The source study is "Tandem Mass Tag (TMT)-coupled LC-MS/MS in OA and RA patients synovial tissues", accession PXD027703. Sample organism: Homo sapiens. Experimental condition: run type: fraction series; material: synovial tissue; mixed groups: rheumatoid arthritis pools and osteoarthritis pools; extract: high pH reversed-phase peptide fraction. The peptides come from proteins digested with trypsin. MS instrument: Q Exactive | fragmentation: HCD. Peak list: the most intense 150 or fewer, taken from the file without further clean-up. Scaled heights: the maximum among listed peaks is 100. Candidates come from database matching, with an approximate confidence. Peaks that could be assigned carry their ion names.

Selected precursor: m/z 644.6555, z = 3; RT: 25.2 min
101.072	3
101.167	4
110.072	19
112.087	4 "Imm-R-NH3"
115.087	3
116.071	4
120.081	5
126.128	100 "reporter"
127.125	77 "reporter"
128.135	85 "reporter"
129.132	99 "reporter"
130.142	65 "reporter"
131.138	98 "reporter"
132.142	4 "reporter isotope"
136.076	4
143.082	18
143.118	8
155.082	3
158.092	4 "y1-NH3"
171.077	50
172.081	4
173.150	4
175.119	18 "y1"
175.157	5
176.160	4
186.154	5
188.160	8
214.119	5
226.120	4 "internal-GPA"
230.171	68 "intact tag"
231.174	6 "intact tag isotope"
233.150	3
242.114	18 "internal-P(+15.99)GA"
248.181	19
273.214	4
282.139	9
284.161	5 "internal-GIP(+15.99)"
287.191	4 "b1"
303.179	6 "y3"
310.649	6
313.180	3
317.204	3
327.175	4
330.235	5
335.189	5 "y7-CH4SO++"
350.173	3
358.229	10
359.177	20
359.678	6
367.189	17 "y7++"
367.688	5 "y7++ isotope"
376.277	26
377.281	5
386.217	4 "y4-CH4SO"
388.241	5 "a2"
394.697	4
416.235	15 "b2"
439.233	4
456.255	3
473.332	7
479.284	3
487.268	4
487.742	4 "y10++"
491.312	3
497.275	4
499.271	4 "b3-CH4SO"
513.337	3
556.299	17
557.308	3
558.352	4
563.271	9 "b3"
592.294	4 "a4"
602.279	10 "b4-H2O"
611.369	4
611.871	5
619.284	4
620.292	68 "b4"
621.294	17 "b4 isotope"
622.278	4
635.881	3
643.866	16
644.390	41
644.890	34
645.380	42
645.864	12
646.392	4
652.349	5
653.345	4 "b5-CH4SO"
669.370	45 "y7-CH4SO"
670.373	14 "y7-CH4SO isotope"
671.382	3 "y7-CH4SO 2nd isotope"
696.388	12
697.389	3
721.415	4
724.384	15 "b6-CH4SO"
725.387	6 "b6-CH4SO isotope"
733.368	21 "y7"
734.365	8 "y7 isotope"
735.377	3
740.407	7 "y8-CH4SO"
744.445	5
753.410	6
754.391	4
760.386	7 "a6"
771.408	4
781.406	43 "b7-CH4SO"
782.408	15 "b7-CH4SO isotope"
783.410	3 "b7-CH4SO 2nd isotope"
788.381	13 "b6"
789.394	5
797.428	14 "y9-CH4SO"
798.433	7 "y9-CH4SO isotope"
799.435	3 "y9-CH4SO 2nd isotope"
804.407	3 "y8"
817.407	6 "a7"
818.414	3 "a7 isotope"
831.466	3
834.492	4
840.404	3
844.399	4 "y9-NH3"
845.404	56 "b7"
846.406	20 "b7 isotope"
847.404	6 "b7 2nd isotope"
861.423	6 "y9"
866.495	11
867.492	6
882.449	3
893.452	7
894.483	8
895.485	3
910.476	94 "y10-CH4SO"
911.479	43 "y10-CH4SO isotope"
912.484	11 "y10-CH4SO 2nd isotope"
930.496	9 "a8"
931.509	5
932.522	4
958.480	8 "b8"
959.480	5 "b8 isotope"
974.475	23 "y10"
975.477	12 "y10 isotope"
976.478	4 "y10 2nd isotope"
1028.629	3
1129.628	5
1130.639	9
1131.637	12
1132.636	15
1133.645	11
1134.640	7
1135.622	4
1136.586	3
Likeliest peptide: (+229.16)-GEM(+15.99)GPAGIP(+15.99)GAP(+15.99)GLM(+15.99)GAR
Posterior probability: 0.75
Precursor neutral mass: 1930.945 Da